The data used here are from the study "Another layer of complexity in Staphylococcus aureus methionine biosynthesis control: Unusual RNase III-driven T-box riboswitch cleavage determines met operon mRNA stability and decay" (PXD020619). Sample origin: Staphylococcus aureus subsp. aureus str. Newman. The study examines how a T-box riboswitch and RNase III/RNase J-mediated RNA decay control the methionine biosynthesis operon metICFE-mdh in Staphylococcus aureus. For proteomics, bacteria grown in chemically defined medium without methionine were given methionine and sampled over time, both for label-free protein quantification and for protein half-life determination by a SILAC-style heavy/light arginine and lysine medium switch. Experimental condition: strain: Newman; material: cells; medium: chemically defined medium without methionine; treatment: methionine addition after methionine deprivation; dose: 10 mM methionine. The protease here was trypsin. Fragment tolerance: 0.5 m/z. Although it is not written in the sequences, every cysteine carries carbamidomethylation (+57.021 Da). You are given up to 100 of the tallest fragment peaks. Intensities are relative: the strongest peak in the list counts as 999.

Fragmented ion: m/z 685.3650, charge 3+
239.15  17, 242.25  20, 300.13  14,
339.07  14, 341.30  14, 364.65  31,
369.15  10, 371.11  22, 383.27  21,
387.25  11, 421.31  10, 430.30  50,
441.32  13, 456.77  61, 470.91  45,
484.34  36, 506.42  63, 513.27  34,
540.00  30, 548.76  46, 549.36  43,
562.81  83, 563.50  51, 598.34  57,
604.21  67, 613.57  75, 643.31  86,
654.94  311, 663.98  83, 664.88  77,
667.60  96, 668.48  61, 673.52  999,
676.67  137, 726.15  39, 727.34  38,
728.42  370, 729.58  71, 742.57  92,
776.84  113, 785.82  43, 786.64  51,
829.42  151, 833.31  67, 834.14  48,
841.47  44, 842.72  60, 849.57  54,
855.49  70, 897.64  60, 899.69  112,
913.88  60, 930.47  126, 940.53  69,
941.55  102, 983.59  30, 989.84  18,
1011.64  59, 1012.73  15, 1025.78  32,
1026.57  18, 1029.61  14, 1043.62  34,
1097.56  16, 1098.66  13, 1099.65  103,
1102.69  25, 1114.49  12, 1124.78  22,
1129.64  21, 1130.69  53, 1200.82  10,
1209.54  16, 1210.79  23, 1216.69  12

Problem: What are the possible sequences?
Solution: THLFEGVGVALTTPFTNNK(+8.01)
How sure: confident, 99%

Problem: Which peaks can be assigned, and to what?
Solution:
728.42 → y6+
654.94 → b13-H2O++
829.42 → y7+
676.67 → y13-H2O++
930.47 → y8+
776.84 → b15-H2O++
899.69 → y17-H2O++
941.55 → b18-H2O++
562.81 → b11++
663.98 → b13++
729.58 → y6+ 13C
940.53 → b9+
506.42 → b10++
1011.64 → b10+
470.91 → b9++
841.47 → b8+
484.34 → y4+
1043.62 → y9+
1124.78 → b11+
383.27 → y3+
1012.73 → b10+ 13C

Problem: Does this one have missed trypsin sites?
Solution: No, none.

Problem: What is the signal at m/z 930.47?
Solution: At m/z 930.47 the ion is y8+, which denotes the last 8 residues (TTPFTNNK), charge 1+.

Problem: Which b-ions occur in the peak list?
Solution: b8, b9, b10, b11 and b13.

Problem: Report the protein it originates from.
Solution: 4-hydroxy-tetrahydrodipicolinate synthase (dapA, A6QGU6), residues 2 to 20.